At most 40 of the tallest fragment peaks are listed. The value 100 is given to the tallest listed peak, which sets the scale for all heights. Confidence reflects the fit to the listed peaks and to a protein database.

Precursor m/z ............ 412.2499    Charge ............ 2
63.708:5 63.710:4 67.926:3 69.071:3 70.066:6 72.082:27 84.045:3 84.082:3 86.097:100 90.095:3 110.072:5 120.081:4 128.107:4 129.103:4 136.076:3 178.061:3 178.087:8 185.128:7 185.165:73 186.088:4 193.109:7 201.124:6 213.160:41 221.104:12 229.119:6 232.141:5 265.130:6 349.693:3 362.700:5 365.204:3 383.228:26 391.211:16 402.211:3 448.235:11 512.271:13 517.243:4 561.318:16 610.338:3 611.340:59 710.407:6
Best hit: IVVEPTR[Label:13C(6)15N(4)] (high)
Modifications: a heavy SILAC label on R7; Share of listed intensity explained: 71%; Cleavages seen: 5 of 6; Protein: JIL-1 anchoring and stabilizing protein, isoform A (Jasper, Q9VAA9); Protein's organism: Drosophila melanogaster; Observed mass: 822.485 Da
Peaks accounted for:
63.708:5 [unassigned] 63.710:4 [unassigned] 67.926:3 [unassigned] 69.071:3 [unassigned] 70.066:6 [P immonium] 72.082:27 [V immonium] 84.045:3 [E-H2O immonium] 84.082:3 [unassigned] 86.097:100 [L/I immonium] 90.095:3 [unassigned] 110.072:5 [unassigned] 120.081:4 [unassigned] 128.107:4 [unassigned] 129.103:4 [unassigned] 136.076:3 [unassigned] 178.061:3 [unassigned] 178.087:8 [unassigned] 185.128:7 [y1] 185.165:73 [a2] 186.088:4 [unassigned] 193.109:7 [unassigned] 201.124:6 [int. VE-CO] 213.160:41 [b2] 221.104:12 [unassigned] 229.119:6 [int. VE] 232.141:5 [unassigned] 265.130:6 [unassigned] 349.693:3 [unassigned] 362.700:5 [unassigned] 365.204:3 [unassigned] 383.228:26 [y3] 391.211:16 [unassigned] 402.211:3 [unassigned] 448.235:11 [unassigned] 512.271:13 [y4] 517.243:4 [unassigned] 561.318:16 [unassigned] 610.338:3 [unassigned] 611.340:59 [y5] 710.407:6 [y6]

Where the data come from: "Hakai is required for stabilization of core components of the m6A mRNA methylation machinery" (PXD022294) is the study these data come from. Sample organism: Drosophila melanogaster. Recorded for this sample: strain: S2R+; material: cells; silac mix: Hakai knockdown (heavy) vs lacZ control knockdown (light), forward. Proteins were digested with trypsin. The instrument in this experiment was Q Exactive Plus; ions were fragmented by HCD.